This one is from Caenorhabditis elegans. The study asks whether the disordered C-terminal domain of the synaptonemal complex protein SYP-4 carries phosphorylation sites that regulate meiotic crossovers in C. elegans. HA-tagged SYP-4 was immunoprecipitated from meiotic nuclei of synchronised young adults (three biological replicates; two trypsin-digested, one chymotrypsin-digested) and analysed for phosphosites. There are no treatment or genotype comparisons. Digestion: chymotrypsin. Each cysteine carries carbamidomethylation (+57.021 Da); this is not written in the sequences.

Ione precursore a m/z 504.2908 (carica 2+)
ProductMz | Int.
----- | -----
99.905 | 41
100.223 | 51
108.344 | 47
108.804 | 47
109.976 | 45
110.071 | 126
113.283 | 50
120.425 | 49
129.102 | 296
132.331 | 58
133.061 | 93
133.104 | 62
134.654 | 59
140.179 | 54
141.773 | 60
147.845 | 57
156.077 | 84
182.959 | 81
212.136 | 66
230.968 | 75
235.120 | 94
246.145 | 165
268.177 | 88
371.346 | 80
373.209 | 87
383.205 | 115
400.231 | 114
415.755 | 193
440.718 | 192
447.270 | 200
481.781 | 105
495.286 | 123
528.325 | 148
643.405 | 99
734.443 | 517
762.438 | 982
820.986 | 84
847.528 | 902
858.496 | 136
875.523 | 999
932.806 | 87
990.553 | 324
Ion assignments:
875.523: b7
762.438: b6
847.528: a7
734.443: a6
246.145: y2
528.325: b4
858.496: b7-NH3
110.071: H immonium
495.286: p-H2O^2
383.205: y3
400.231: b3
235.120: PH internal
133.061: y1
268.177: b2-NH3
373.209: b6-NH3^2
Hits:
1. KRDKPHLN - almost certain, 99%
PTMs: none | Monoisotopic mass: 1006.5672 Da | Explained intensity: 64% | Bonds covered: 5 of 7 | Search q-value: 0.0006 | Order not shown by the fragments: K1-D3